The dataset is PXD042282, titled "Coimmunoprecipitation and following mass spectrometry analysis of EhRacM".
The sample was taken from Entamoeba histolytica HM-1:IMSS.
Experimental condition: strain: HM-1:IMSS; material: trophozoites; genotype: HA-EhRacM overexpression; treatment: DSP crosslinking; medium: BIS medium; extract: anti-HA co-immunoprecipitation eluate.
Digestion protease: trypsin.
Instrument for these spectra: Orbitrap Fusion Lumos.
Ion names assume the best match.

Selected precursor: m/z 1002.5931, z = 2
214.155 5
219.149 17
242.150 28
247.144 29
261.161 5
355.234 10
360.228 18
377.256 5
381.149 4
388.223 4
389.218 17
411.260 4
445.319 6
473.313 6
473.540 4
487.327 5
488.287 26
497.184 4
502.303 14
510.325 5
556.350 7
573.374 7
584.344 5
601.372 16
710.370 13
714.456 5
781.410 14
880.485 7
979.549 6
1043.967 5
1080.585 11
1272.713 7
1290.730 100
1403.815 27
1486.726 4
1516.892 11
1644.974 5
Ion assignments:
y6	710.370
y7	781.410
y8	880.485
y9	979.549
y10	1080.585
y12	1290.730
y13	1403.815
y14	1516.892
b2	247.144
b3	360.228
b4	488.287
b5	601.372
b6	714.456
y12-H2O	1272.713
b5-NH3	584.344
a2	219.149
a5	573.374
int LQ-CO	214.155
int LQ	242.150
int FL	261.161
int LQI	355.234
int FLQ	389.218
int PLTV	411.260
int FLQI	502.303
int PLTVV	510.325
Best match: VFLQILPLTVVAGTEYLK (99%)
Chemical formula: C97H158N20O25; Theoretical neutral mass: 2003.1707 Da; Precursor mass error: +0.5 ppm; Matched intensity: 88%; Neutral mass: 2003.172 Da; Order taken from the database: V1-F2, P7-L8, G13-K18